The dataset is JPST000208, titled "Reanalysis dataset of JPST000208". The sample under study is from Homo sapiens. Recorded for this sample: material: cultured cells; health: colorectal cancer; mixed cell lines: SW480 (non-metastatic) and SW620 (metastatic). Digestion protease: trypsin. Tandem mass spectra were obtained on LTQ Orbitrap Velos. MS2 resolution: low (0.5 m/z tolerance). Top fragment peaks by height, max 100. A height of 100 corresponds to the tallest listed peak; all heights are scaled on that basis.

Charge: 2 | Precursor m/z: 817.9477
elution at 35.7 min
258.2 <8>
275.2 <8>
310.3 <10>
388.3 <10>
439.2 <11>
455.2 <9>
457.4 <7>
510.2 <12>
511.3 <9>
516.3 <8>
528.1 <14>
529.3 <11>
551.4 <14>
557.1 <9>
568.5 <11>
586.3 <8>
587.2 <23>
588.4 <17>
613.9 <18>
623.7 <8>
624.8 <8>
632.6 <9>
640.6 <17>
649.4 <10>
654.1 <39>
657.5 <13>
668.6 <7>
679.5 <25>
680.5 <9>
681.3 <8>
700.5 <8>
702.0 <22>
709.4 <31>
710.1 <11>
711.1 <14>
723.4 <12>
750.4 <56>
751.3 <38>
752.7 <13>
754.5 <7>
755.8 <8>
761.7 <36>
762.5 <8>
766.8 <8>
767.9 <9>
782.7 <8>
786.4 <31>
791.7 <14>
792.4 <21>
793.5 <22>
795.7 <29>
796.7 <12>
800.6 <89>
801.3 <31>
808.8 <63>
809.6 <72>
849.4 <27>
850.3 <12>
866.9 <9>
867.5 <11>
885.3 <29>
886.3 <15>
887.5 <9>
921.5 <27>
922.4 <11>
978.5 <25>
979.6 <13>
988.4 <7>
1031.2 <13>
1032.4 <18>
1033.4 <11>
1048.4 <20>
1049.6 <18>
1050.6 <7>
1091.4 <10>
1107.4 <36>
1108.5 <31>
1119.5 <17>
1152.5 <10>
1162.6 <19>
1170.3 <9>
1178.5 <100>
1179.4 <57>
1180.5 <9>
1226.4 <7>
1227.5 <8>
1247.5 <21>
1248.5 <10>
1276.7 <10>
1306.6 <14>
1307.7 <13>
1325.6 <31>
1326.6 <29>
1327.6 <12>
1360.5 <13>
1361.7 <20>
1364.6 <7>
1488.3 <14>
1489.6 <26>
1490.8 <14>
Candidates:
#1 LSQKAEEVYAQLQK, 0.99
Modified residues: none; Monoisotopic mass: 1633.8675 Da; Explained intensity: 41%; Cleavages seen: 11 of 13; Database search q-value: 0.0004; Protein: Coiled-coil and C2 domain-containing protein 1B (CC2D1B, Q5T0F9); Protein positions: 612-625; Species: Homo sapiens; Order not fixed by the main ion series: S2-Q3, Q13-K14
Fragment assignments:
258.2 y2-NH3+
275.2 y2+
388.3 y3+
439.2 b4-H2O+
457.4 b4+
510.2 b5-H2O+
516.3 y4+
587.2 y5+
654.1 y11++
750.4 y6+
761.7 y13++
786.4 b7+
808.8 prec-H2O++
849.4 y7+
850.3 y7+ isotope
885.3 b8+
886.3 b8+ isotope
978.5 y8+
979.6 y8+ isotope
1048.4 b9+
1107.4 y9+
1108.5 y9+ isotope
1119.5 b10+
1178.5 y10+
1179.4 y10+ isotope
1247.5 b11+
1248.5 b11+ isotope
1306.6 y11+
1307.7 y11+ isotope
1360.5 b12+